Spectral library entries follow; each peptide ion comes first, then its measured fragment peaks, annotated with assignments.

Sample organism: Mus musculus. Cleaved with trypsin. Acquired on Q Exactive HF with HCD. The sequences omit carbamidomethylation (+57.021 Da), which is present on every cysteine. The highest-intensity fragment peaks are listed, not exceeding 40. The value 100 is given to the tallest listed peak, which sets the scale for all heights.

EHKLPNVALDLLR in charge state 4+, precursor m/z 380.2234
120.081	26.32
129.102	22.03
130.065	5.12
130.086	13.50
136.075	12.23
143.118	79.98 "int. VA-28"
147.112	25.02
156.112	10.71
158.092	15.59 "y1-17"
171.112	13.90 "int. VA"
173.128	16.65
175.118	97.85 "y1"
185.164	5.32
201.123	21.34
212.102	22.86 "int. PN"
212.139	10.62
221.103	12.24
229.129	5.07
244.164	19.42
248.160	13.73
249.097	16.75 "b2-18"
266.151	5.41
267.107	21.02 "b2"
271.174	17.49 "y2-17"
288.202	100.00 "y2"
304.985	9.47
311.169	6.07 "int. PNV"
352.077	14.92
358.207	9.92
359.192	10.86
376.216	9.92
387.208	5.67
401.285	40.31 "y3"
431.248	5.12
445.245	5.24 "b8^2"
475.285	21.69
498.301	11.94 "y4-18"
516.313	29.39 "y4"
588.370	33.62
589.363	12.78
Match confidence: 99%